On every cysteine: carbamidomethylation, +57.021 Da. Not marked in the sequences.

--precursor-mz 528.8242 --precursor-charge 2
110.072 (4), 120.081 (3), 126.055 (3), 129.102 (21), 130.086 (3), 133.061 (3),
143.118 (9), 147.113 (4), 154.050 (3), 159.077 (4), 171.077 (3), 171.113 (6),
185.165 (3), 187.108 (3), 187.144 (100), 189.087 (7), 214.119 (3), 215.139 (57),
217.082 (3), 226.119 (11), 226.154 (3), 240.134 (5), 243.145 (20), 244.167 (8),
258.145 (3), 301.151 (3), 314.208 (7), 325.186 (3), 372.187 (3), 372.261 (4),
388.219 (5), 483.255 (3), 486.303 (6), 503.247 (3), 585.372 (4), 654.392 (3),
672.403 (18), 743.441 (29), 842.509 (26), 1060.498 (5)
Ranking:
* TLVASVNKPK (0.99)
Molecular formula: C47H85N13O14
Monoisotopic mass: 1055.6339 Da
Precursor mass error: -0.0 ppm
Share of listed intensity explained: 85%
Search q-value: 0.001
Assigned peaks:
- a2, 187.144
- b2, 215.139
- y7, 743.441
- y8, 842.509
- y1-18, 129.102
- int NK, 243.145
- y6, 672.403
- int VA-28, 143.118
- y2, 244.167
- b3, 314.208
- int VA, 171.113
- y4, 486.303
- int VAS-18, 240.134
- y1, 147.113
- y3, 372.261
- y5, 585.372
- int AS, 159.077
- int SVN, 301.151
- y2-18, 226.154
- int VAS, 258.145
- int SV, 187.108
- int VN, 214.119
- int ASVN, 372.187
- y1-17, 130.086
- y6-18, 654.392

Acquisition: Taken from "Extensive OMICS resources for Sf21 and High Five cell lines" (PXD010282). The study's record names Spodoptera frugiperda and Trichoplusia ni. Sample conditions: strain: Sf21; material: cells; extract: tryptic peptides, high pH reversed-phase prefractionated; method: MaxQuant Andromeda peak list, HCD FTMS. Peptides were generated by digestion with trypsin. Where isotope peaks gave a fragment's charge, it was converted to its singly charged m/z.